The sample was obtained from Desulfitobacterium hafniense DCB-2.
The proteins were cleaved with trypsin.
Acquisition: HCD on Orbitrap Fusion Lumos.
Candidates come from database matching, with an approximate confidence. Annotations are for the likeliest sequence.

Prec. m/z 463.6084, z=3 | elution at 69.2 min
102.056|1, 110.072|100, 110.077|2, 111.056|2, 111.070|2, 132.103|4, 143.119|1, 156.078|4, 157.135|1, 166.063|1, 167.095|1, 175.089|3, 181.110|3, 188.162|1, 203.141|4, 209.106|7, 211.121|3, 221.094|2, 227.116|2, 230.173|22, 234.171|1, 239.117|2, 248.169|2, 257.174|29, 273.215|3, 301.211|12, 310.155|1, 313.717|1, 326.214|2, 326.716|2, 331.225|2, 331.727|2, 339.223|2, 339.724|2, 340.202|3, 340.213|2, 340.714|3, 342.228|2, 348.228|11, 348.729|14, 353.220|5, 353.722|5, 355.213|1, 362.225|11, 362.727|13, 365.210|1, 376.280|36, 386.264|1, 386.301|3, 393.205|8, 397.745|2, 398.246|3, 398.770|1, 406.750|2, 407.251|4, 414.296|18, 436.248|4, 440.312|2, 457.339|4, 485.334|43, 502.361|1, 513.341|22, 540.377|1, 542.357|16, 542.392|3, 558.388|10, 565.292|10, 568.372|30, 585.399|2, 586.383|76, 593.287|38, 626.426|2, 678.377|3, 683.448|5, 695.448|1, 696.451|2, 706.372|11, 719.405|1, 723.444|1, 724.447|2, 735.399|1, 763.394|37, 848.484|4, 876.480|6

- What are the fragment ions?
  376.280 [y1], 513.341 [y2], 257.174 [y2^2], 626.426 [y3], 313.717 [y3^2], 683.448 [y4], 342.228 [y4^2], 398.770 [y5^2], 393.205 [b1], 593.287 [b3], 706.372 [b4], 763.394 [b5], 876.480 [b6], 365.210 [a1], 436.248 [a2], 565.292 [a3], 678.377 [a4], 735.399 [a5], 848.484 [a6], 102.056 [imm. E], 110.072 [imm. H], 230.173 [intact tag]

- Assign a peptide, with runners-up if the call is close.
  (+229.16)-M(+31.99)AELGLHK(+229.16)
Confidence: probable, 90%

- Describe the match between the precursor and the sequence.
  Expected m/z 463.6039; deviation +9.7 ppm.

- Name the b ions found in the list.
  b1, b3, b4, b5 and b6.